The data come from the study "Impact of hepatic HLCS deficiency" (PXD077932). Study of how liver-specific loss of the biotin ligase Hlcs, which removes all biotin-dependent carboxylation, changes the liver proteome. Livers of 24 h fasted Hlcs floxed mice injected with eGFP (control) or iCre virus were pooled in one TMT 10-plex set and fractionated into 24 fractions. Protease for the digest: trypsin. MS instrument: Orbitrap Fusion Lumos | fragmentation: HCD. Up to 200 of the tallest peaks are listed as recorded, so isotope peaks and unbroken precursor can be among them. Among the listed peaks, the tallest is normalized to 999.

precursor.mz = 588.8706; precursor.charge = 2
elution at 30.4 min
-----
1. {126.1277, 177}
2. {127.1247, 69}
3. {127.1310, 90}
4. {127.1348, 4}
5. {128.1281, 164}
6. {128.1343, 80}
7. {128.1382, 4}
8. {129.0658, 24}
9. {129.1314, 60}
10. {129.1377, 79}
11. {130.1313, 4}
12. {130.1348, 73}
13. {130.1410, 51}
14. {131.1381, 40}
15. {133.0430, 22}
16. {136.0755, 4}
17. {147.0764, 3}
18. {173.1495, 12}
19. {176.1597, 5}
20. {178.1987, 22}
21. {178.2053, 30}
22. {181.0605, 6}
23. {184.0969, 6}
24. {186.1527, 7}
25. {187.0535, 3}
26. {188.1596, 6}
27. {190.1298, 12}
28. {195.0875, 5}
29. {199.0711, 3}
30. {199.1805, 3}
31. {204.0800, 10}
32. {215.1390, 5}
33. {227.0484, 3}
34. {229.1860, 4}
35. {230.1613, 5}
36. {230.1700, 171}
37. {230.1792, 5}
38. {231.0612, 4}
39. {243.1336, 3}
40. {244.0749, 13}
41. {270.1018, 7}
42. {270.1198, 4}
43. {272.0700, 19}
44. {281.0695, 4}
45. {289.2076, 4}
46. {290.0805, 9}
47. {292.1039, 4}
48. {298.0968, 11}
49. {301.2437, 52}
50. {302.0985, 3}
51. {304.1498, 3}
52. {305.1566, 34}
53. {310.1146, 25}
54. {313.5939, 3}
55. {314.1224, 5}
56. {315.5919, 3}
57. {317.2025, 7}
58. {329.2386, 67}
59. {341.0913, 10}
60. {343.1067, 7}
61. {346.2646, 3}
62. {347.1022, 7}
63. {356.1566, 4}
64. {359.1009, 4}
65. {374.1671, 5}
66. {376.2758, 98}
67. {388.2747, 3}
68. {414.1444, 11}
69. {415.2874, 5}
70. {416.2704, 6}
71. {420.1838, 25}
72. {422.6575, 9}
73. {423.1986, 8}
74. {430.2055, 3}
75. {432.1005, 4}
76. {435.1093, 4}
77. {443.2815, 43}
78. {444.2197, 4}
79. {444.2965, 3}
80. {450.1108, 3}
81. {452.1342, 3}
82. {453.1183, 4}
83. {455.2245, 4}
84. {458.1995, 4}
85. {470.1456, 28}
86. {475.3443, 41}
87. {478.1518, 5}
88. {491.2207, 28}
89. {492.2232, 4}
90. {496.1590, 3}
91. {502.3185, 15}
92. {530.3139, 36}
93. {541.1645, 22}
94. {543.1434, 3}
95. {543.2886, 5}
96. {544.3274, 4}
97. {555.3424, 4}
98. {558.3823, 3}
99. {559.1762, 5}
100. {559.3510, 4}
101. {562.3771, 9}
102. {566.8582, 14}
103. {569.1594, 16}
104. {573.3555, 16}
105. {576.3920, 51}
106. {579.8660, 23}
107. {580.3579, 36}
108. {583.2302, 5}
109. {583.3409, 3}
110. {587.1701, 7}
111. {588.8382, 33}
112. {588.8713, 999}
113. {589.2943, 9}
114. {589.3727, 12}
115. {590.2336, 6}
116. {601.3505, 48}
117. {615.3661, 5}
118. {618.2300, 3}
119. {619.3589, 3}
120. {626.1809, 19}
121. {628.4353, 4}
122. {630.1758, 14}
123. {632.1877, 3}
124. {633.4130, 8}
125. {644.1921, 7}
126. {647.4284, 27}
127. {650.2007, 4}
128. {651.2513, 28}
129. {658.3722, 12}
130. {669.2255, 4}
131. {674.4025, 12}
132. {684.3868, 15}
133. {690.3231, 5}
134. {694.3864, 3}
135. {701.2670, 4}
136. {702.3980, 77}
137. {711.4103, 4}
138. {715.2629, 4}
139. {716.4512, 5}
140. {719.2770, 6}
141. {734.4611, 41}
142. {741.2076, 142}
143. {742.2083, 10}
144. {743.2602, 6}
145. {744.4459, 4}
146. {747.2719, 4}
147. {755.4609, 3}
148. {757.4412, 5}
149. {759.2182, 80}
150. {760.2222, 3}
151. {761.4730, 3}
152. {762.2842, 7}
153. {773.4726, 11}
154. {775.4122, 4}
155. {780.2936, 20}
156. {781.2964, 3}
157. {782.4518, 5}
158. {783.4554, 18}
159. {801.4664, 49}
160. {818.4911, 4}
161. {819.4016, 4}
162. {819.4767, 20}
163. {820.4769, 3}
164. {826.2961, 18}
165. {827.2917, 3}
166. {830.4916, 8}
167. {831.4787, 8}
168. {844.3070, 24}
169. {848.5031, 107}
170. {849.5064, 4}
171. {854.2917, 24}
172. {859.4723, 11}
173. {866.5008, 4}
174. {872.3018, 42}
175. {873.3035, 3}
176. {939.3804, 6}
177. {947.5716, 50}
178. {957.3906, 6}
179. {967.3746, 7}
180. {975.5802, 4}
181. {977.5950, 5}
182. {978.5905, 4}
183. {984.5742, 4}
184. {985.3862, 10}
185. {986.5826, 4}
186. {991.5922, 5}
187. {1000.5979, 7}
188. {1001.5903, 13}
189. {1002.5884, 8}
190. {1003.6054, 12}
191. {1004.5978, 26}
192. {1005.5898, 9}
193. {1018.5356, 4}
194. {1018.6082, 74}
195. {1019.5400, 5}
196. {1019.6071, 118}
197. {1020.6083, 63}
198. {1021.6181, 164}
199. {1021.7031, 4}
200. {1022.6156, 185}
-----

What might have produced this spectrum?
(tmt)-VNSATVK(tmt) - 0.99

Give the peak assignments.
376.2758	y1
475.3443	y2
576.3920	y3
647.4284	y4
734.4611	y5
848.5031	y6
329.2386	b1
443.2815	b2
530.3139	b3
601.3505	b4
702.3980	b5
801.4664	b6
558.3823	y3-H2O
716.4512	y5-H2O
830.4916	y6-H2O
831.4787	y6-NH3
583.3409	b4-H2O
684.3868	b5-H2O
783.4554	b6-H2O
301.2437	a1
415.2874	a2
502.3185	a3
573.3555	a4
674.4025	a5
773.4726	a6
579.8660	precursor-H2O^2
580.3579	precursor-NH3^2
588.8713	precursor^2
374.1671	NSAT internal
230.1700	tag ion
126.1277	reporter
127.1247	reporter
127.1310	reporter
127.1348	reporter
128.1281	reporter
128.1343	reporter
128.1382	reporter
129.1314	reporter
129.1377	reporter
130.1313	reporter
130.1348	reporter
130.1410	reporter
131.1381	reporter
589.3727	precursor^2 isotope
849.5064	y6 isotope

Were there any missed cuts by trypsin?
None.

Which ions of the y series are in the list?
y1, y2, y3, y4, y5 and y6.

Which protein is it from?
Alpha-mannosidase 2 (Man2a1, P27046), residues 668 to 674.